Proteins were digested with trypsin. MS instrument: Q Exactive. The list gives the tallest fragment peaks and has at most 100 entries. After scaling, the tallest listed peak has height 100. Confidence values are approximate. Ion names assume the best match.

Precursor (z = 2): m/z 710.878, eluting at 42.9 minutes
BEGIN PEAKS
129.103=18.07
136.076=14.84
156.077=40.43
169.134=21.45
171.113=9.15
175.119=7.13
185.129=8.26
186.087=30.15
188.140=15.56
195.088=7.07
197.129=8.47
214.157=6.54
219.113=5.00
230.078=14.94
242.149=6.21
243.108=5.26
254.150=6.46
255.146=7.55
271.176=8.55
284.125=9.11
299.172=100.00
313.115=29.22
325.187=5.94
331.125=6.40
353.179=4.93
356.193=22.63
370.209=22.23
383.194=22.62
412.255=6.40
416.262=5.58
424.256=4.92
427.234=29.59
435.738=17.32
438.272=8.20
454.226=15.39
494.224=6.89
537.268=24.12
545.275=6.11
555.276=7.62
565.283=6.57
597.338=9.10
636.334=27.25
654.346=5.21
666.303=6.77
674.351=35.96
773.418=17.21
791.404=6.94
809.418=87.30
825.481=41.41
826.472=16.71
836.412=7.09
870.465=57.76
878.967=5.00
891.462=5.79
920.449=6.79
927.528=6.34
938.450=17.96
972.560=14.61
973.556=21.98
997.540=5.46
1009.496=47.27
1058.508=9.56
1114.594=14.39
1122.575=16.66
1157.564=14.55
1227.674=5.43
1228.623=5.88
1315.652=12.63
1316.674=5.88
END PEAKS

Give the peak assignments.
156.08	y1
171.11	b2
242.15	int(AVA)
255.15	y2
271.18	a3
284.13	int(PDA)
299.17	b3
356.19	y3
370.21	int(GQLA)
383.19	int(PDAV)
412.26	b4
427.23	y4
555.28	int(PDAVAT)
597.34	y6
791.40	y8-H2O
809.42	y8
920.45	y9-H2O
938.45	y9
1009.50	y10
1122.58	y11

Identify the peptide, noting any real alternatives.
IGQLAEPDAVATVH (prob. 0.99)

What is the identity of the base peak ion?
The peak at m/z 299.172 is b3: the first 3 residues (IGQ), charge 1+.

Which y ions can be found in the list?
y1, y2, y3, y4, y6, y8, y9, y10 and y11.

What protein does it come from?
NifU-related protein (BruAb1_1079, Q57D62), residues 20 to 33.